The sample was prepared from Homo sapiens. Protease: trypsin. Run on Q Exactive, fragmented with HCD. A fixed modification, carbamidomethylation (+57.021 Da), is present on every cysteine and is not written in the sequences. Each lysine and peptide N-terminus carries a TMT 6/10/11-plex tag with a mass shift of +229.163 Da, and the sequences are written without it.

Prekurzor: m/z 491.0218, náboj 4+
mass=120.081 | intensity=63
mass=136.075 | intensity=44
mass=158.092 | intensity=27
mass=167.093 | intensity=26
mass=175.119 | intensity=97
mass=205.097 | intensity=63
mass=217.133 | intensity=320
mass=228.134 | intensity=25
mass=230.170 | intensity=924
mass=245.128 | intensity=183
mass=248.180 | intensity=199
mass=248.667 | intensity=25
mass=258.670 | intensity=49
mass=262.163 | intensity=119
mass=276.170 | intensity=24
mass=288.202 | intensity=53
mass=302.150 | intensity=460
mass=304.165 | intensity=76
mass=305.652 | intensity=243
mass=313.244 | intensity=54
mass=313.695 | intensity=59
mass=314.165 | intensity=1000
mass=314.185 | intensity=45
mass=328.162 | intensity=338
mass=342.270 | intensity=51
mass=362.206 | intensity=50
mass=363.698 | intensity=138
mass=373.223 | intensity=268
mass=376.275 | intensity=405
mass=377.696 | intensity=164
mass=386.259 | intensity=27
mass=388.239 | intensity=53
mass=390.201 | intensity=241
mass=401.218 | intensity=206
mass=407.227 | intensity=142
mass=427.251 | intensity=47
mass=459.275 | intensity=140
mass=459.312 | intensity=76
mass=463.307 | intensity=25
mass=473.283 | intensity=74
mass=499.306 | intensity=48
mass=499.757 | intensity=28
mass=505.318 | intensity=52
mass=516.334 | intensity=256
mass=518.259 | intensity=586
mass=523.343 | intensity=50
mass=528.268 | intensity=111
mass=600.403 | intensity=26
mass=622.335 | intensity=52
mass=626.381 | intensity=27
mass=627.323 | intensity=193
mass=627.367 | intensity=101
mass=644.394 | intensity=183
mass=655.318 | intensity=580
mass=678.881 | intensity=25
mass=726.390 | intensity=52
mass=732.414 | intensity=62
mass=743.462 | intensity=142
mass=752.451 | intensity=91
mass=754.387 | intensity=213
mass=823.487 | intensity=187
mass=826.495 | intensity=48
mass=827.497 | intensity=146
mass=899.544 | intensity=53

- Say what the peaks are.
  376.275 -> y1 | 262.163 -> y2++ | 390.201 -> b1 | 518.259 -> b2 | 655.318 -> b3 | 328.162 -> b3++ | 754.387 -> b4 | 377.696 -> b4++ | 499.757 -> b6++ | 528.268 -> b7++ | 459.312 -> y2-CH4SO | 516.334 -> y3-CH4SO | 644.394 -> y4-CH4SO | 743.462 -> y5-CH4SO | 899.544 -> y7-CH4SO | 362.206 -> a1 | 627.323 -> a3 | 726.390 -> a4 | 302.150 -> internal PFG | 304.165 -> internal FGV | 401.218 -> internal VPFG | 120.081 -> imm F | 230.170 -> cleaved tag

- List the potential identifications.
  CQHVPFGVVQGM[Oxidation]K
Estimated probability: 90%

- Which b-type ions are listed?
  b1, b2, b3, b4, b6 and b7.

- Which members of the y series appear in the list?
  y1 and y2.

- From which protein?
  Probable arginine--tRNA ligase, mitochondrial (RARS2, Q5T160), residues 372 to 384.

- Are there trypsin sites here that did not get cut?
  No.